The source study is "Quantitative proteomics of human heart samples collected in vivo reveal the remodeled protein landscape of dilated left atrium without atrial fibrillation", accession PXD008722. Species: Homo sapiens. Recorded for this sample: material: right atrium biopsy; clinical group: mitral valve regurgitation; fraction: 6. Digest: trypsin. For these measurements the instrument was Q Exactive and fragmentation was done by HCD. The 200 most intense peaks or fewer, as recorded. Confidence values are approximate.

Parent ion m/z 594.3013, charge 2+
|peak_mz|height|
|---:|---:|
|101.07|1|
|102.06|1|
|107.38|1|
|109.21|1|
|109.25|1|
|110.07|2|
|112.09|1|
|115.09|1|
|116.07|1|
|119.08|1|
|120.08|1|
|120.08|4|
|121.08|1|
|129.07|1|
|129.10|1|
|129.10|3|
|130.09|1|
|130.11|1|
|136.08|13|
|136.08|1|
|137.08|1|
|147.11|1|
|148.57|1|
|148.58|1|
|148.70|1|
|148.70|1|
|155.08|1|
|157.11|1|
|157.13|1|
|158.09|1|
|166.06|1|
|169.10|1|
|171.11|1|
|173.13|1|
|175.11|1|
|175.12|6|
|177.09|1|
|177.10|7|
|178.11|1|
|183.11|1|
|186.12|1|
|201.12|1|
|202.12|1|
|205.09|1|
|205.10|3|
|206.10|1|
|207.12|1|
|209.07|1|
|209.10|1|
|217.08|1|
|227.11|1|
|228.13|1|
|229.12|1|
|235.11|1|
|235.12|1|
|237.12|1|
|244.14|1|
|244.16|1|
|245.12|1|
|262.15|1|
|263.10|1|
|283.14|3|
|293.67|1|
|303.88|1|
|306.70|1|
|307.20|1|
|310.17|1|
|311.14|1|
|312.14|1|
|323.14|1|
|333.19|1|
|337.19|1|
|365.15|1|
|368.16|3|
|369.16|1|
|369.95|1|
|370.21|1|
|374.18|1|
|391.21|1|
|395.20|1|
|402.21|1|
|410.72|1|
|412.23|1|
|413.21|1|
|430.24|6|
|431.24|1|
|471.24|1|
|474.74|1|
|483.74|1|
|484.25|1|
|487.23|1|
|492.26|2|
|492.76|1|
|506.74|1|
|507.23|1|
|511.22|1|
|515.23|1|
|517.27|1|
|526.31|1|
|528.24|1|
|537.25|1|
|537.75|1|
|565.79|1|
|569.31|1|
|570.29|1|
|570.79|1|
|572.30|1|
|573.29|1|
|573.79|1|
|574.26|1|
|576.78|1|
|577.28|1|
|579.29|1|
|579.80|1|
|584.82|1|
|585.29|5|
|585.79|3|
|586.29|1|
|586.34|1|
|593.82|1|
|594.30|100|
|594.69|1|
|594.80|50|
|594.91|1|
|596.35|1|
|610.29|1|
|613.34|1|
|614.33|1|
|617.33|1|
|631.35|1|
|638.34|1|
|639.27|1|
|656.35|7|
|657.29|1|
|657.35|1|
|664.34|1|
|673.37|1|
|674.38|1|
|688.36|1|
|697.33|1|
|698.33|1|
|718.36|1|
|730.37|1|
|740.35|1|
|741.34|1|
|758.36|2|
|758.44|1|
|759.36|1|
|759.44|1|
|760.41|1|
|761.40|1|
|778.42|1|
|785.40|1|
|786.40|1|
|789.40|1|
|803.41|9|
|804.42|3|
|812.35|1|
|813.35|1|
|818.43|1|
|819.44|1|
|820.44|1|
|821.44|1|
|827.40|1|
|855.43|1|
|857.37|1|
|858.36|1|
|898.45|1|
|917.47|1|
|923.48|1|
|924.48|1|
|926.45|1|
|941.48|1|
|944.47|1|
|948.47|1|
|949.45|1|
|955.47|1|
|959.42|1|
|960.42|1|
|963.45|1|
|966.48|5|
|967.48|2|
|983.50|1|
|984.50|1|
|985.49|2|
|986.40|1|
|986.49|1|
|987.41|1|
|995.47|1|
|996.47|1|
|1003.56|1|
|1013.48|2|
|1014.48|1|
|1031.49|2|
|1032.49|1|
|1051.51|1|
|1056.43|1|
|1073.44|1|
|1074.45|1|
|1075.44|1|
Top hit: GFYFSRPASR
Certainty: confident
Modified residues: none
Calculated monoisotopic mass: 1186.5883 Da
Matched intensity: 84%
Backbone bonds with an ion: 9 of 9
Species: Homo sapiens
Order not fixed by the main ion series: none
Identified fragments: 175.12 (y1) | 262.15 (y2) | 333.19 (y3) | 430.24 (y4) | 586.34 (y5) | 293.67 (y5^2) | 673.37 (y6) | 337.19 (y6^2) | 820.44 (y7) | 410.72 (y7^2) | 983.50 (y8) | 492.26 (y8^2) | 565.79 (y9^2) | 205.10 (b2) | 368.16 (b3) | 515.23 (b4) | 758.36 (b6) | 926.45 (b8) | 1013.48 (b9) | 157.11 (y1-H2O) | 158.09 (y1-NH3) | 244.14 (y2-H2O) | 245.12 (y2-NH3) | 412.23 (y4-H2O) | 413.21 (y4-NH3) | 569.31 (y5-NH3) | 656.35 (y6-NH3) | 803.41 (y7-NH3) | 402.21 (y7-NH3^2) | 966.48 (y8-NH3) | 483.74 (y8-NH3^2) | 740.35 (b6-H2O) | 995.47 (b9-H2O) | 177.10 (a2) | 487.23 (a4) | 730.37 (a6) | 898.45 (a8) | 985.49 (a9) | 585.29 (precursor-H2O^2) | 594.30 (precursor^2) | 169.10 (internal PA) | 235.11 (internal FS) | 283.14 (internal FY-CO) | 311.14 (internal FY) | 391.21 (internal FSR) | 112.09 (immonium R-NH3) | 120.08 (immonium F) | 136.08 (immonium Y) | 121.08 (immonium F isotope) | 137.08 (immonium Y isotope) | 178.11 (a2 isotope) | 206.10 (b2 isotope) | 312.14 (internal FY isotope) | 369.16 (b3 isotope) | 431.24 (y4 isotope) | 484.25 (y8-NH3^2 isotope) | 492.76 (y8^2 isotope) | 585.79 (precursor-H2O^2 isotope) | 594.80 (precursor^2 isotope) | 657.35 (y6-NH3 isotope) | 674.38 (y6 isotope) | 759.36 (b6 isotope) | 804.42 (y7-NH3 isotope) | 821.44 (y7 isotope) | 967.48 (y8-NH3 isotope) | 984.50 (y8 isotope) | 986.49 (a9 isotope) | 996.47 (b9-H2O isotope) | 1014.48 (b9 isotope)